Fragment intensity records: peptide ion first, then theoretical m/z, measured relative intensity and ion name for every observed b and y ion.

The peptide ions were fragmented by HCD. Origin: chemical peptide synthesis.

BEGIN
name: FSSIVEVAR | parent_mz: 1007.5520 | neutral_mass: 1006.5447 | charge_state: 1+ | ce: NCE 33
"Peak m/z","Relative","Annotation"
"175.119","100","y1"
"246.156","13","y2"
"322.140","15","b3"
"345.224","44","y3"
"435.224","11","b4"
"534.292","8","b5"
"762.403","7","b7"
END

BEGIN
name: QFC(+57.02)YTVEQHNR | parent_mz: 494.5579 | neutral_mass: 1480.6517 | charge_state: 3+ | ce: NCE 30
"Peak m/z","Relative","Annotation"
"175.119","14","y1"
"213.614","9","y3²⁺"
"276.134","13","b2"
"277.643","4","y4²⁺"
"289.162","29","y2"
"342.165","12","y5²⁺"
"391.699","35","y6²⁺"
"426.221","53","y3"
"442.223","49","y7²⁺"
"523.754","48","y8²⁺"
"554.279","62","y4"
"603.770","31","y9²⁺"
"654.277","4","b10²⁺"
"677.304","5","y10²⁺"
"683.322","100","y5"
"782.390","42","y6"
"883.438","39","y7"
"1046.501","8","y8"
END

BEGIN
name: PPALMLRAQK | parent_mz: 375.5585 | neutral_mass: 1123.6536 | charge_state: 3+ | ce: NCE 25
"Peak m/z","Relative","Annotation"
"147.113","8","y1"
"195.113","1","b2"
"266.150","1","b3"
"346.208","1","y3"
"373.721","2","y6²⁺"
"379.234","6","b4"
"390.233","3","b7²⁺"
"425.752","2","b8²⁺"
"430.263","8","y7²⁺"
"465.781","15","y8²⁺"
"489.781","9","b9²⁺"
"502.310","3","y4"
"510.274","3","b5"
"514.308","100","y9²⁺"
"615.394","8","y5"
"746.434","12","y6"
"859.518","13","y7"
"930.555","8","y8"
END

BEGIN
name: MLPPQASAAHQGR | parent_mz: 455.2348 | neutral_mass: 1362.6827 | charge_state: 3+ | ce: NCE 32
"Peak m/z","Relative","Annotation"
"175.119","3","y1"
"232.140","7","y2"
"245.132","12","b2"
"249.133","9","y4²⁺"
"284.651","2","y5²⁺"
"320.170","2","y6²⁺"
"342.185","5","b3"
"360.199","19","y3"
"363.686","3","y7²⁺"
"399.204","8","y8²⁺"
"463.234","11","y9²⁺"
"497.258","14","y4"
"502.753","3","b10²⁺"
"511.760","75","y10²⁺"
"560.286","100","y11²⁺"
"568.295","9","y5"
"639.332","7","y6"
"726.364","16","y7"
"797.401","28","y8"
"925.460","9","y9"
"1022.513","7","y10"
END